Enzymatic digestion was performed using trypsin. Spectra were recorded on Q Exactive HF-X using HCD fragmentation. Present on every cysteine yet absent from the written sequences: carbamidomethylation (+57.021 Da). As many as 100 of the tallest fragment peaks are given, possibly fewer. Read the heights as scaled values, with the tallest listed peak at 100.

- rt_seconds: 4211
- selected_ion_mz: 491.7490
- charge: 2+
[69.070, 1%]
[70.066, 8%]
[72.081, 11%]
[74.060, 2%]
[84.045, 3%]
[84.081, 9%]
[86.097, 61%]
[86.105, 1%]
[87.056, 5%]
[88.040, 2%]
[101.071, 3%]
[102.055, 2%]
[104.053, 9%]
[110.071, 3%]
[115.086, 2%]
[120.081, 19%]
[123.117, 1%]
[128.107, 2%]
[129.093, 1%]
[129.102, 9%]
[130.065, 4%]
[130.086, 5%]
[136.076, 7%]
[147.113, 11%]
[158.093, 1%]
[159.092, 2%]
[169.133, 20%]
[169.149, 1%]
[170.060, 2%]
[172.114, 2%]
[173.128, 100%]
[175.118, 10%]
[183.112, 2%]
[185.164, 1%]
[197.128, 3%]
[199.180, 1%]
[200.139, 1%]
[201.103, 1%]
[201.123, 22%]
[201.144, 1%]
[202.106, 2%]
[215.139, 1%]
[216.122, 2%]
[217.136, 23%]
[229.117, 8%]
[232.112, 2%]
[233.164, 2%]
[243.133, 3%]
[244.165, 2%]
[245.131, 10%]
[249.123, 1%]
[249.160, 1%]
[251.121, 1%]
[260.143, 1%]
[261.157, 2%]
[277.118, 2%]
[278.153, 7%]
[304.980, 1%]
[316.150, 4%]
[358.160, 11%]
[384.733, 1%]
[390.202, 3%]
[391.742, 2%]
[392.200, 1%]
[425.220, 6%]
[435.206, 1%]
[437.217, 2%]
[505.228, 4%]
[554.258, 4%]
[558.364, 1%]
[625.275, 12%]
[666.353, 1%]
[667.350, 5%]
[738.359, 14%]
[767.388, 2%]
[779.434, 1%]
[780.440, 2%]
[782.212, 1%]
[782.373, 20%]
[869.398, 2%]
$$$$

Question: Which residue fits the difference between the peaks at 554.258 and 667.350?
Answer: Difference 113.092, in line with leucine or isoleucine (L/I) (residue mass 113.084).

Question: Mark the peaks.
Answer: y1 +K 147.113, y2 +M 278.153, y3 +F 425.220, y4 +E 554.258, y5 +L 667.350, y6 +D 782.373, b2 +SL 201.123, b3 +D 316.150, y1-H2O 129.102, y1-NH3 130.086, y2-H2O 260.143, b2-H2O 183.112, a2 173.128, int. LE-CO 215.139, int. LD 229.117, int. LE 243.133, int. EF-CO 249.123, int. EF 277.118, int. DLE 358.160, int. LEF 390.202, int. DLEF 505.228, immonium E-H2O 84.045, immonium K-NH3 84.081, immonium L/I 86.097, immonium D 88.040, immonium E 102.055, immonium M 104.053, immonium F 120.081

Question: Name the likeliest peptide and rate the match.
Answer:
* SLDLEFMK 0.99

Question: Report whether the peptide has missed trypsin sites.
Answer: None were missed.

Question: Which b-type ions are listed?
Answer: b2 and b3.

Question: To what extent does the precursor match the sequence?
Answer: The error is -0.7 ppm relative to the theoretical m/z of 491.7493.

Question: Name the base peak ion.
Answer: The ion at m/z 173.128 is a2, corresponding to the first 2 residues (SL), charge 1+, minus CO.